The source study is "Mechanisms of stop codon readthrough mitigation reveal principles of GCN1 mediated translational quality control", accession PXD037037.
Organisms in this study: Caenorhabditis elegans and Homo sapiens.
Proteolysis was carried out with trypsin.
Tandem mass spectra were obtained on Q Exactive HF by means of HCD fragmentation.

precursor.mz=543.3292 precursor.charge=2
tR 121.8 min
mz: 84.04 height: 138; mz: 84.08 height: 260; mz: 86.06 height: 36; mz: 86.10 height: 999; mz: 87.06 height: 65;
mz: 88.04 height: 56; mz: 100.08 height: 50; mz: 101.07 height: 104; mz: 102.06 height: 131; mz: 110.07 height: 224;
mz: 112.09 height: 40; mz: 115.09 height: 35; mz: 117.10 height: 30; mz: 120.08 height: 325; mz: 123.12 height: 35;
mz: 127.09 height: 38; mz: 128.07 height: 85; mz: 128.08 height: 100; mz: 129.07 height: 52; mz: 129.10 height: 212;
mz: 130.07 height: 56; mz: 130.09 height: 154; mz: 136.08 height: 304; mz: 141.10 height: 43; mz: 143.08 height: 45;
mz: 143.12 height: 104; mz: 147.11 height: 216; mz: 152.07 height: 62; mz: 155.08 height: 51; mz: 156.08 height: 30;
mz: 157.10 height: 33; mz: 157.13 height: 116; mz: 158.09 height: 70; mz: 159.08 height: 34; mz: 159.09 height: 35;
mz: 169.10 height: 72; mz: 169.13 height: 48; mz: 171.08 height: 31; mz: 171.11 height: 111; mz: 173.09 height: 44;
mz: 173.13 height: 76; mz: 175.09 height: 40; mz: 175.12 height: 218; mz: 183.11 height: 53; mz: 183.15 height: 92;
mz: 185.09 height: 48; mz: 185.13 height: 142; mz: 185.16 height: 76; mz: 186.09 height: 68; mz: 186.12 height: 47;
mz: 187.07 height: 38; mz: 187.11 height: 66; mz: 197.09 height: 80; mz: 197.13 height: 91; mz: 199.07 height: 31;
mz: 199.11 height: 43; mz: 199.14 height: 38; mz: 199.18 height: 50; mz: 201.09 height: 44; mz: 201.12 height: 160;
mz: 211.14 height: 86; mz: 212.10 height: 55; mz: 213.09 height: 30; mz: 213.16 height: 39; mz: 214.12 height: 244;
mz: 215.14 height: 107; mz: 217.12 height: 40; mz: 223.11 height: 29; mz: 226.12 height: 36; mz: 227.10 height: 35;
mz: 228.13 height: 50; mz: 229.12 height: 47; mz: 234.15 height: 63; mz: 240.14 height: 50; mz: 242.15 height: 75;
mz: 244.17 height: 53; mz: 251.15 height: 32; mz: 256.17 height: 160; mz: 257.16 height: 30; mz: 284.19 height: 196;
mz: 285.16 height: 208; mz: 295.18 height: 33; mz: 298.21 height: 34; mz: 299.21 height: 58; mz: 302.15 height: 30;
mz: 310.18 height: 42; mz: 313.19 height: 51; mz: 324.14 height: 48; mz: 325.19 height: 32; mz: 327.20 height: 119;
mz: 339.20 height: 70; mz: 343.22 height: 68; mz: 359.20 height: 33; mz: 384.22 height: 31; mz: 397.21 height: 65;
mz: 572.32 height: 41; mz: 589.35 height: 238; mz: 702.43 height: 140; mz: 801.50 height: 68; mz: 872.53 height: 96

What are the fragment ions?
175.12  y1 +R
589.35  y5
295.18  y5^2+
702.43  y6 +L
801.50  y7 +V
872.53  y8 +A
214.12  b2 +VN
285.16  b3 +A
384.22  b4 +V
158.09  y1-17
572.32  y5-17
197.09  b2-17
186.12  a2
257.16  a3
302.15  internal PGF
86.10  imm. L/I
87.06  imm. N
112.09  imm. R-17
120.08  imm. F

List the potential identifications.
- VNAVLPGFIR	0.99

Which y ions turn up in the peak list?
y1, y5, y6, y7 and y8.

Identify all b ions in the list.
b2, b3 and b4.

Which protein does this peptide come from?
(3R)-3-hydroxyacyl-CoA dehydrogenase (dhs-11, A0A163UT65, Caenorhabditis elegans), residues 177 to 186.

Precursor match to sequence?
Error in ppm: +4.2 (calculated m/z 543.3269).